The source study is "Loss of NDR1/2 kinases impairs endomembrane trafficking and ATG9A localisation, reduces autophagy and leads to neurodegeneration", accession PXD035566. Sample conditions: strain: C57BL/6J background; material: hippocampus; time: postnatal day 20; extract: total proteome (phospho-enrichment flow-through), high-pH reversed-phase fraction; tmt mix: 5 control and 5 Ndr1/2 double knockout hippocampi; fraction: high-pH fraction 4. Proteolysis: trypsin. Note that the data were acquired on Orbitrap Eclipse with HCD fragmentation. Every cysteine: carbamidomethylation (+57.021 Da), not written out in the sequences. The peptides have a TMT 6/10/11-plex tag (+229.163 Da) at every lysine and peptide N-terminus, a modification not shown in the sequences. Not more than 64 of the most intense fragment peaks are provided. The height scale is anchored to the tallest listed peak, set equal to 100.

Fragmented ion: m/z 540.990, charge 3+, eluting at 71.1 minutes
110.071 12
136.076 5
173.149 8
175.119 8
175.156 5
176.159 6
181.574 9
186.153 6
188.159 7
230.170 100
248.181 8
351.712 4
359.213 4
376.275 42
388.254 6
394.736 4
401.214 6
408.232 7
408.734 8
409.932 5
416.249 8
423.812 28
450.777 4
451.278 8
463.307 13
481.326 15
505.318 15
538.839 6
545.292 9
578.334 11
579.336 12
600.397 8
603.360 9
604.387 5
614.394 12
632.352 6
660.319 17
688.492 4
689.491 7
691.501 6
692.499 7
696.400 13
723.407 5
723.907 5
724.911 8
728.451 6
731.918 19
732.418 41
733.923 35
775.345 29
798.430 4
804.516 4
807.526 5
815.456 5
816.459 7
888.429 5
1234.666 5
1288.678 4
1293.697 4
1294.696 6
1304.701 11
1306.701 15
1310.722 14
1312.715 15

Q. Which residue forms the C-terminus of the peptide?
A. That is lysine (K).

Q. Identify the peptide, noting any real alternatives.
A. WEDDLKK
Estimated confidence: 99%

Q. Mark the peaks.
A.
376.28	y1
423.81	y3(2+)
481.33	y4(2+)
538.84	y5(2+)
603.36	y6(2+)
416.25	b1
545.29	b2
660.32	b3
775.35	b4
888.43	b5
388.25	a1
230.17	tag ion

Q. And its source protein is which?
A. Protein phosphatase 1 regulatory subunit 12A (Ppp1r12a, Q9DBR7), residues 533 to 539.